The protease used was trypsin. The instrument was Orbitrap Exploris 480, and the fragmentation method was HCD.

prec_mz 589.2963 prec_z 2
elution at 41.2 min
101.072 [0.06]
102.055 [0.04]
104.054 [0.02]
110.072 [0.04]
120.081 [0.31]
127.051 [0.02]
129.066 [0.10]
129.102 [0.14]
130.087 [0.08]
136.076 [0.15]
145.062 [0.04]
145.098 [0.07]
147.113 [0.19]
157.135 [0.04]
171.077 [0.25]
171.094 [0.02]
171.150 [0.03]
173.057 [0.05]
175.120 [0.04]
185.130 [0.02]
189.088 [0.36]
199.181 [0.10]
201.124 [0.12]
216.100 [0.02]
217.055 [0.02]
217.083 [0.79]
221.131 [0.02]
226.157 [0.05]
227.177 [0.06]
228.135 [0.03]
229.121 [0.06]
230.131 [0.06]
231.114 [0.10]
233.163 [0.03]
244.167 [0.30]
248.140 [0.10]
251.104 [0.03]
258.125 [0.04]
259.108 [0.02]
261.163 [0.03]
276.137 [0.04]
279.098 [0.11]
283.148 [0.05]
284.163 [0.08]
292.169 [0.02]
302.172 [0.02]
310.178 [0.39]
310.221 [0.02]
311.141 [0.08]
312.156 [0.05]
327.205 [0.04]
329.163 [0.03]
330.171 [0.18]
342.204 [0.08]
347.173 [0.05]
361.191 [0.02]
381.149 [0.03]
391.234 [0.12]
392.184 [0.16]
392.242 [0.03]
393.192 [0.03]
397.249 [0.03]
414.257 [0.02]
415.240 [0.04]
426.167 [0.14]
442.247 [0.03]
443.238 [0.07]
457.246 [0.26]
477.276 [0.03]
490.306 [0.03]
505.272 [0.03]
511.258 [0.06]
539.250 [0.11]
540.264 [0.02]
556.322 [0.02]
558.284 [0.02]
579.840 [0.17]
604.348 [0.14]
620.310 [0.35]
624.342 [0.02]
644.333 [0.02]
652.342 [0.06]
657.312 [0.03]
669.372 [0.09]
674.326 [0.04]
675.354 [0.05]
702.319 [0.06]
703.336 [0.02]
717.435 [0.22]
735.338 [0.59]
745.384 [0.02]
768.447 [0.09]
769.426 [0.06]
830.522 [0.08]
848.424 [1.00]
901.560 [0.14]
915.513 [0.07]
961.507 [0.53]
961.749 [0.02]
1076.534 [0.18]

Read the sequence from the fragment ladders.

The neutral mass calculated from the precursor m/z 589.2963 and charge 2+ is 1176.578 Da.

From the C-terminus, the y series, with water plus one proton (19.018) as its origin:
y1 147.113: +128.095 = K
y2 310.178: +163.065 = Y
y3 457.246: +147.068 = F
y4 620.310: +163.064 = Y
y5 735.338: +115.028 = D
y6 848.424: +113.086 = L/I
y7 961.507: +113.083 = L/I
y8 1076.534: +115.027 = D
From the last y ion up to MH+: 101.05 = T

b ions in order from the N-terminus, measured from a proton (1.007):
b2 217.083: +216.076 = possibly C + L/I, or D + T, or E + S
b3 330.171: +113.088 = L/I
b5 558.284: +228.113 = possibly D + L/I, or E + V, or M + P

The match is TDILDYFYK (calculated mass 1176.570 Da). Caveat: nothing in these steps tells L from I.

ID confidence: confident, 99%
Peak identities: {"120.081": "imm(F)", "129.102": "y1-H2O", "130.087": "y1-NH3", "136.076": "imm(Y)", "147.113": "y1", "189.088": "a2", "199.181": "internal IL-CO", "201.124": "internal DI-CO", "217.083": "b2", "227.177": "internal IL", "229.121": "internal DI", "251.104": "internal DY-CO", "279.098": "internal DY", "283.148": "internal YF-CO", "292.169": "y2-H2O", "302.172": "a3", "310.178": "y2", "311.141": "internal YF", "312.156": "b3-H2O", "330.171": "b3", "342.204": "internal DIL", "392.184": "internal LDY", "426.167": "internal DYF", "457.246": "y3", "539.250": "internal LDYF", "540.264": "b5-H2O", "558.284": "b5", "620.310": "y4", "703.336": "b6-H2O", "735.338": "y5", "848.424": "y6", "961.507": "y7", "1076.534": "y8"}
Another precursor seems to contribute: QFALLNVFPK (2+), giving y2 244.167, b2 276.137, b3 347.173, y3 391.234, y4 490.306, y5 604.348, y6 717.435, y7 830.522, y8 901.560